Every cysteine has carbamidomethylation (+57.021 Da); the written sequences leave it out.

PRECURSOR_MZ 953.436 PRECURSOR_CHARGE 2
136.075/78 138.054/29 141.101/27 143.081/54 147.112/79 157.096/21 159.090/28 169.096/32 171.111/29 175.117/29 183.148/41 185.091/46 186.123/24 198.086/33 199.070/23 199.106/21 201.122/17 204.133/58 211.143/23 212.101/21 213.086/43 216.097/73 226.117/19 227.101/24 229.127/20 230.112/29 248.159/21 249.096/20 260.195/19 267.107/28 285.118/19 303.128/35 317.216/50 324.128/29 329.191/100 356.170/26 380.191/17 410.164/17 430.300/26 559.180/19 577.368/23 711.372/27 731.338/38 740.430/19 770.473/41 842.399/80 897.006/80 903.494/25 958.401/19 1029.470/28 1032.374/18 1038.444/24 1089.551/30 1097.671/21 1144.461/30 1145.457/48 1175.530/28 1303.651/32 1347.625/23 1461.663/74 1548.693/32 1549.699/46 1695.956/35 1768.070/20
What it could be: {"AASQSPDCGEYYFLLGK": "very strong"}
Elemental formula: C85H124N20O28S
Explained intensity: 36%
Bonds covered: 12 of 16
Taxon: Sparus aurata
Marked peaks: 147.112: y1 | 136.075: immonium Y | 1461.663: y12 | 204.133: y2 | 143.081: b2 | 317.216: y3 | 1549.699: y13 isotope | 731.338: y12++ | 303.128: SQS internal | 1548.693: y13 | 1089.551: y9 | 230.112: b3 | 430.300: y4 | 903.494: y7 | 186.123: y2-H2O | 577.368: y5 | 212.101: b3-H2O | 285.118: SQS-H2O internal | 559.180: PDCGE internal | 740.430: y6

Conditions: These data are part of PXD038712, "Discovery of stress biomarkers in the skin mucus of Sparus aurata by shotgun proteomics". The sample was sourced from Sparus aurata. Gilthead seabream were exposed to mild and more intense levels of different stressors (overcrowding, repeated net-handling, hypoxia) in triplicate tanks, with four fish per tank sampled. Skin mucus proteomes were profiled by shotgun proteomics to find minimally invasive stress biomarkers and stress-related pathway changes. Conditions of this sample: material: skin mucus; treatment: hypoxia. Proteins were cut into peptides with trypsin. Note that the instrument was Q Exactive.